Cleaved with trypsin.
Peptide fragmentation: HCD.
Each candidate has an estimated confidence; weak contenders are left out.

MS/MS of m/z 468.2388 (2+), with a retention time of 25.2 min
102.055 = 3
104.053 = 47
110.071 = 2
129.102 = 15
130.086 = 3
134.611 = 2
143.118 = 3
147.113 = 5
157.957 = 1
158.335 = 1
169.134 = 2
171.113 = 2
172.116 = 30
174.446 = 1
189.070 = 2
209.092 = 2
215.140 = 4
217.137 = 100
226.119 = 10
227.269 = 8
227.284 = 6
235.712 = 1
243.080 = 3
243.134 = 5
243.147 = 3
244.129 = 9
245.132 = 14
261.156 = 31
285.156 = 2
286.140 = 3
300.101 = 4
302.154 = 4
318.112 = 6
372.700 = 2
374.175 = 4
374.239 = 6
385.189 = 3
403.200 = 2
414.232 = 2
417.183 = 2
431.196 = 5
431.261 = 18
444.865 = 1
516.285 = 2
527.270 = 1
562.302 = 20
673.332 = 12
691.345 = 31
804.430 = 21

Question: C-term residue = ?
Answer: K, that is, lysine.

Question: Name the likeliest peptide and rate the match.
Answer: MLEMGLNK
Certainty: confident

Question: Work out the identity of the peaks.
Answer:
102.055 → imm. E
104.053 → imm. M
129.102 → y1-H2O
130.086 → y1-NH3
143.118 → int(GL-CO)
147.113 → y1
171.113 → int(GL)
189.070 → int(MG)
215.140 → int(LE-CO)
217.137 → a2
243.134 → int(LE)
243.147 → y2-H2O
244.129 → y2-NH3
245.132 → b2
261.156 → y2
285.156 → int(GLN)
300.101 → int(EMG-H2O)
302.154 → int(MGL)
318.112 → int(EMG)
374.175 → b3
374.239 → y3
414.232 → y4-NH3
431.196 → int(LEMG)
431.261 → y4
562.302 → y5
673.332 → y6-H2O
691.345 → y6
804.430 → y7

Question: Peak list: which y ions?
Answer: y1, y2, y3, y4, y5, y6 and y7.

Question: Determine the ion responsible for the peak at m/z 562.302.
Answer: m/z: 562.302 | Ion: y5 | Description: the last 5 residues (MGLNK), charge 1+

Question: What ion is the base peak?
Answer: m/z 217.137 is assigned as a2, that is, the first 2 residues (ML), charge 1+, minus CO.

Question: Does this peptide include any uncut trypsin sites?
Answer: There are none.